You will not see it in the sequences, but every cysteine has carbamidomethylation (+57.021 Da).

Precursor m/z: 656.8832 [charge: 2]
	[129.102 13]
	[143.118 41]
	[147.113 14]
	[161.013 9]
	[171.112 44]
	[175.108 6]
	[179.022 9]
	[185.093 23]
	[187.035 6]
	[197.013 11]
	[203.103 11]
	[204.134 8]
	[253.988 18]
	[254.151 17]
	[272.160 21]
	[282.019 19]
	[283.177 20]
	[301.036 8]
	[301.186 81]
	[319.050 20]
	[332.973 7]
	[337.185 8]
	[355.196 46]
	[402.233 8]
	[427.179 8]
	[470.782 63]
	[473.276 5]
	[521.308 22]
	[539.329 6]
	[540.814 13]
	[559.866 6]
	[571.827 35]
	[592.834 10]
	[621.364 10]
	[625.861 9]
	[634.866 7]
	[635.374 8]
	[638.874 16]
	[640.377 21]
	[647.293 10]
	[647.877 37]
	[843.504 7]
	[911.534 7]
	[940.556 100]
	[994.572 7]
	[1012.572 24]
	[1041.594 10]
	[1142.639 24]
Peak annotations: y1 +K (147.113), y2 +G (204.134), y3 +P (301.186), y4 +T (402.233), y5 +A (473.276), y9 (843.504), y10 +P (940.556), y10 2+ (470.782), y11 +T (1041.594), y11 2+ (521.308), y12 +T (1142.639), y12 2+ (571.827), y13 2+ +V (621.364), b2 +AV (171.112), b3 +T (272.160), b10 (911.534), b11 +T (1012.572), y1-H2O (129.102), y3-H2O (283.177), y7-H2O (640.377), b3-H2O (254.151), b4-H2O (355.196), b11-H2O (994.572), a2 (143.118), precursor-H2O 2+ (647.877), internal TT-CO (175.108), internal TT-H2O (185.093), internal TT (203.103), internal PGKKGA (539.329)
Call: AVTTPGKKGATPGK, 0.99
Modified residues: none
Theoretical neutral mass: 1311.7510 Da
Precursor error: +0.6 ppm
Share of listed intensity explained: 78%
Bond coverage: 10 of 13
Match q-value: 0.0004
Source protein: Nucleolin (NCL, P19338)
Location: 103-116
Species: Homo sapiens

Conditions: Organisms in this study: Homo sapiens and Mus musculus. Peptides were produced with trypsin as the protease. The spectra were recorded on Q Exactive.